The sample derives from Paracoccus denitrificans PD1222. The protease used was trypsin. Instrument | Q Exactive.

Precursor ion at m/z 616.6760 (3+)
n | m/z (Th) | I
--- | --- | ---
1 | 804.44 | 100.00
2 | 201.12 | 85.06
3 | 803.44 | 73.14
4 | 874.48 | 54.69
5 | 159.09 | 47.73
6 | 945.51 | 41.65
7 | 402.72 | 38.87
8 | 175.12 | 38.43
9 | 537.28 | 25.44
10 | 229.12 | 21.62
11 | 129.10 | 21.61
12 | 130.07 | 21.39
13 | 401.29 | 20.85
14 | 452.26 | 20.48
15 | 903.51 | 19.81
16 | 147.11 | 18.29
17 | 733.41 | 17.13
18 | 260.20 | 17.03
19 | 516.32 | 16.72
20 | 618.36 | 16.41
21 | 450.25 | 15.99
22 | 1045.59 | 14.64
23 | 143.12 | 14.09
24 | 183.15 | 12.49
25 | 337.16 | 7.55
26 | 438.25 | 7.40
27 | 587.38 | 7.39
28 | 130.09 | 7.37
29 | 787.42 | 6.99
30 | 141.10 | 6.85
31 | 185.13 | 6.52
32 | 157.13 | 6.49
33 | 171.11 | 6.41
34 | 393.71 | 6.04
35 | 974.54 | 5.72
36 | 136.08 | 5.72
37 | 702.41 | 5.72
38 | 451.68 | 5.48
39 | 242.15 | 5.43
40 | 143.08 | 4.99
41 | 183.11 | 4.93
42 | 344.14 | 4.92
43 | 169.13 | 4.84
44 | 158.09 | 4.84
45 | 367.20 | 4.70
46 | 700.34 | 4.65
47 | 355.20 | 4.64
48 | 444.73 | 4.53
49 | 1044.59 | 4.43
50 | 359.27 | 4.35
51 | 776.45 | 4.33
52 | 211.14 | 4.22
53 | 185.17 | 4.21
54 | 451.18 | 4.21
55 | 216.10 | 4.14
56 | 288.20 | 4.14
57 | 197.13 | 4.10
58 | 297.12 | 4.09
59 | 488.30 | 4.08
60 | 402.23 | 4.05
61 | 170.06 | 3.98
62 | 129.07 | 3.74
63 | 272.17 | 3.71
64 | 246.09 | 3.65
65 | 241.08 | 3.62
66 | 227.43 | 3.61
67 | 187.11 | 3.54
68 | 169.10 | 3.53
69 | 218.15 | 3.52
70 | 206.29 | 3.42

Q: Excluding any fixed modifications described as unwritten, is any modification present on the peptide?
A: None.

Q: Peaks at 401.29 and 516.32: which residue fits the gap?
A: Subtraction gives 115.03, which matches the residue mass of aspartate (D) (115.03).

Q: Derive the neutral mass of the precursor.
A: First m/z − 1.00728, then × 3: 1847.006 Da.

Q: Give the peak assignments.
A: 175.12 -> y1; 288.20 -> y2; 401.29 -> y3; 516.32 -> y4; 803.44 -> y6; 402.23 -> y6^2; 874.48 -> y7; 945.51 -> y8; 1044.59 -> y9; 337.16 -> b3; 450.25 -> b4; 537.28 -> b5; 733.41 -> b7; 367.20 -> b7^2; 804.44 -> b8; 402.72 -> b8^2; 903.51 -> b9; 452.26 -> b9^2; 974.54 -> b10; 1045.59 -> b11; 158.09 -> y1-17; 393.71 -> b8-18^2; 143.08 -> AA internal; 143.12 -> VA-28 internal; 169.13 -> PV-28 internal; 171.11 -> VA internal; 183.11 -> LS-18 internal; 197.13 -> PV internal; 201.12 -> LS internal; 229.12 -> DL internal; 242.15 -> AVA internal; 355.20 -> SPVA internal; 159.09 -> imm. W

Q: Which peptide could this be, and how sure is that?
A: AQHLSPVAVAAWTDLLR
Reliability: 0.99

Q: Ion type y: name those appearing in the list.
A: y1, y2, y3, y4, y6, y7, y8 and y9.

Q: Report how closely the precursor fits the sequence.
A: The calculated value is m/z 616.6757, and the resulting error is +0.4 ppm.

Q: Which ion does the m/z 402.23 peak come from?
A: It is y6^2 at m/z 402.23: the last 6 residues (WTDLLR), charge 2+.

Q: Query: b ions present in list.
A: b3, b4, b5, b7, b8, b9, b10 and b11.